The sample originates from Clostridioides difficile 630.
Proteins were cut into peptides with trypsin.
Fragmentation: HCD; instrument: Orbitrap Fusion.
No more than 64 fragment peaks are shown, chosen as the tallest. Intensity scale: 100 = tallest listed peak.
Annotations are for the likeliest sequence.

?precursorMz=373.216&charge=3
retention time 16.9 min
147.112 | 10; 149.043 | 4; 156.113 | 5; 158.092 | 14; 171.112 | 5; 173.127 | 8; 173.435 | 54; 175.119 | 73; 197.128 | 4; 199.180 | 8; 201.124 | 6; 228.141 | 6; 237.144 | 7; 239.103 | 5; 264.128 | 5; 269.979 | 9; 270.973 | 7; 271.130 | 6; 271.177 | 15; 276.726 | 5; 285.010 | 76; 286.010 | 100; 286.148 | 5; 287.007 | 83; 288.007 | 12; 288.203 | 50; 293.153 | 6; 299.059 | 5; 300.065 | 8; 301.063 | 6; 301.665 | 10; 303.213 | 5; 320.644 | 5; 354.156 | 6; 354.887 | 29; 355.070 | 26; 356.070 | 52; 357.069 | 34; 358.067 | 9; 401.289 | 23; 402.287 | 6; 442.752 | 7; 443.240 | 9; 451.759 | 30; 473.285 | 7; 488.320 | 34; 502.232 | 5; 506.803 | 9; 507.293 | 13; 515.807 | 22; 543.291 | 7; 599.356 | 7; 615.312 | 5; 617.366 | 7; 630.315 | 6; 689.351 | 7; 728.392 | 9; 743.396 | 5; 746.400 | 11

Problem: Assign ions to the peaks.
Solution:
158.092 y1-NH3
175.119 y1
271.177 y2-NH3
288.203 y2
401.289 y3
442.752 y7-H2O^2+
443.240 y7-NH3^2+
451.759 y7^2+
488.320 y4
506.803 y8-H2O^2+
507.293 y8-NH3^2+
515.807 y8^2+
543.291 int KREE
599.356 y5-H2O
617.366 y5
630.315 b5
728.392 y6-H2O
746.400 y6

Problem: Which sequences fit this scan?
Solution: SKREESLIR (prob. 99%)